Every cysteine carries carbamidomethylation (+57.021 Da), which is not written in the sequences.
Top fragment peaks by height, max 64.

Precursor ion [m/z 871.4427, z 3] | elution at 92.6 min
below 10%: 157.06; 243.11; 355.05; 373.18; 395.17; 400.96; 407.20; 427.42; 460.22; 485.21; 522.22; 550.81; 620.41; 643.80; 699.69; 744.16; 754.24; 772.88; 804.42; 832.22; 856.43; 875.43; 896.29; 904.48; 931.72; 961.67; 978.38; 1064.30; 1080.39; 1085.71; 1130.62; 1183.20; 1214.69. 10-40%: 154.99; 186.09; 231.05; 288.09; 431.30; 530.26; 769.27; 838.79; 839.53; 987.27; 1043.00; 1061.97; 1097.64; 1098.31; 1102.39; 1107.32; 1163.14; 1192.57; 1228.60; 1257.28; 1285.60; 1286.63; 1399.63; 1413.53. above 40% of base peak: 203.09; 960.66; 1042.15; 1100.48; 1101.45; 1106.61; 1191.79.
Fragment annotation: y1-H2O (157.06); a2 (203.09); b2 (231.05); b3 (288.09); b5 (530.26); y10^2+ (550.81); y12^2+ (643.80); y13^2+ (699.69); y7 (769.27); y15^2+ (838.79); y8 (856.43); y16^2+ (896.29); y17^2+ (931.72); y18^2+ (960.66); y19^2+ (1042.15); b20-H2O^2+ (1061.97); y20-H2O^2+ (1097.64); y10 (1100.48); y10 isotope (1101.45); y20^2+ (1106.61); y21^2+ (1163.14); y22^2+ (1191.79); y11 (1228.60); y23^2+ (1257.28); y12 (1285.60); y12 isotope (1286.63)
First choice: VMGLEYGADDYIGKPFSPAELIAR
Assignment confidence: 0.99
Modified residues: none
Cleavages seen: 15 of 23
Protein match: Stage 0 sporulation protein A homolog (HMPREF0389_00383, D6GS27)
Residues: 89-112
Protein's organism: Filifactor alocis
Residues whose order the peaks leave open: D10-Y11, P15-F16, P18-R24

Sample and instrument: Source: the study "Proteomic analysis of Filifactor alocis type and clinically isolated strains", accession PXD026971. Organism of origin: Filifactor alocis. Sample conditions: material: cells; medium: fastidious anaerobe agar; time: 3 days; extract: tryptic digest (PreOmics iST). Proteins were cut into peptides with trypsin. Note that the data were acquired on Orbitrap Fusion with HCD fragmentation. Fragment m/z values are accurate only to about 0.5.